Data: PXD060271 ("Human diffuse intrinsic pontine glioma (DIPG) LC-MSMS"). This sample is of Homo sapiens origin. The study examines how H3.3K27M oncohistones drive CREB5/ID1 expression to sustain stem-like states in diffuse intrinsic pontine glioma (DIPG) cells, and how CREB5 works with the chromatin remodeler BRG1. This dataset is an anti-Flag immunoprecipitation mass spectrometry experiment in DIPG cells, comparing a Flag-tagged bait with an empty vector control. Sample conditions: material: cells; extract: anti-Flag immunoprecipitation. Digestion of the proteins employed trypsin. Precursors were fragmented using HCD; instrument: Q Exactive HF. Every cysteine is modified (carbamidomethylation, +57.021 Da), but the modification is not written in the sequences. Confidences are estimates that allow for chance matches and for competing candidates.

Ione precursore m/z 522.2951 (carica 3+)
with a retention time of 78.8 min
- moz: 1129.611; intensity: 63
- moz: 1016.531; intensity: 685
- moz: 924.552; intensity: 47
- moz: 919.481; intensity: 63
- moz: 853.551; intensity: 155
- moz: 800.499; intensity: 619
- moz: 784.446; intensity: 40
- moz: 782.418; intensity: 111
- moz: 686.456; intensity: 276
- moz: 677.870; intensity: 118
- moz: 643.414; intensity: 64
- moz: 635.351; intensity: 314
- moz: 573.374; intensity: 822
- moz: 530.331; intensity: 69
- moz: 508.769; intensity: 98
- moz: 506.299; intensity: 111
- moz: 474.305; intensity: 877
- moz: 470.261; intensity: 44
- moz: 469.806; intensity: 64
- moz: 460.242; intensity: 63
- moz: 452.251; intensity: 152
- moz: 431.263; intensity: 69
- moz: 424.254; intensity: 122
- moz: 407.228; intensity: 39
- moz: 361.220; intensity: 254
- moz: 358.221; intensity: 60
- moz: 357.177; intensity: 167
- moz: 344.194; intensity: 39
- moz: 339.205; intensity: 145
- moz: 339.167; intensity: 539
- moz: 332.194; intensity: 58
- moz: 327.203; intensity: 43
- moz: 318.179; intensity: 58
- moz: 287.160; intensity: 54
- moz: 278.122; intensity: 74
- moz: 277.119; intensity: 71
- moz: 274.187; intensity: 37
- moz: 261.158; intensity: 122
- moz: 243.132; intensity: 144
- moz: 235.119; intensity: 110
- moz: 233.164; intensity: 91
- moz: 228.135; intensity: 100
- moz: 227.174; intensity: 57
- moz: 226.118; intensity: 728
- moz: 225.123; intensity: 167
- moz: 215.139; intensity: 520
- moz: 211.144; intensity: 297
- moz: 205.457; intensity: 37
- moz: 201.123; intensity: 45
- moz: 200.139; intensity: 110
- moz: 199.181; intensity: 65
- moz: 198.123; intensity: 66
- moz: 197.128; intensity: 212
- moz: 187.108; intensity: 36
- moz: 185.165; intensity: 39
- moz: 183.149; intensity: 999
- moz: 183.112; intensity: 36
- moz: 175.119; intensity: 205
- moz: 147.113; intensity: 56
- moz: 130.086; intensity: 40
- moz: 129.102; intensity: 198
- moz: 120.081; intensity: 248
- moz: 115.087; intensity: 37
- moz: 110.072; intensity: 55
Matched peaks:
110.072 imm H
120.081 imm F
175.119 y1
183.149 a2
211.144 b2
318.179 y5^2+
339.205 internal-IPQ
344.194 internal-FPV
460.242 y7^2+
508.769 y8^2+
635.351 y5
677.870 y11^2+
782.418 y6
919.481 y7
1016.531 y8
1129.611 y9
Peptide: PIPQIPHFPVYTR
ID confidence: very high, 99%
Mods: none | Chemical formula: C76H113N19O17 | Error: +4.7 ppm | Bonds covered: 7 of 12 | Protein: Endoribonuclease Dicer (DICER1, Q9UPY3) | Precursor neutral mass: 1563.863 Da